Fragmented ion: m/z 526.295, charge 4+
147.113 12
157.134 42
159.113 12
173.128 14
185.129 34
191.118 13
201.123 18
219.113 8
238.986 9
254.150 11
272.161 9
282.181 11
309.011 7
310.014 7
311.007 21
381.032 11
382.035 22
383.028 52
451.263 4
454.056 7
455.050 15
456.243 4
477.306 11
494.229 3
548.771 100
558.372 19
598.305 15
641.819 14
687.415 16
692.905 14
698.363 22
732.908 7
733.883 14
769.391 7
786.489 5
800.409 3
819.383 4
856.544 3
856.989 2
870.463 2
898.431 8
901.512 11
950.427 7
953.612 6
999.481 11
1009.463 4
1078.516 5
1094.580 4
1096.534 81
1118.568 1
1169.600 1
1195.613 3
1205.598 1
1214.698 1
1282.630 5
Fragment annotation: 147.113 y1 +K | 558.372 y5 | 687.415 y6 +E | 786.489 y7 +V | 901.512 y8 +D | 451.263 y8++ | 219.113 b2 +FA | 191.118 a2
Peptide call: FAANINKESIIDVEGVVRK [90%]
Modifications: none
Chemical formula: C93H156N26O29
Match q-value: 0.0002
Protein: Aspartate--tRNA ligase, cytoplasmic (Dars1, Q922B2)
Location: 104-122
Neutral mass: 2101.151 Da
Likely also present: LALSVPTEKFESMK, charge 3, m/z 527.29; its peaks: 185.129 b2 | 494.229 y4 | 769.391 y6 | 898.431 y7 | 999.481 y8 | 1096.534 y9 | 1282.630 y11

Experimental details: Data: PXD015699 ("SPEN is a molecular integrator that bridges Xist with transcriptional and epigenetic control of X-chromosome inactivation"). The sample originates from Mus musculus. For digestion, trypsin was used. These are HCD spectra acquired on Q Exactive HF-X.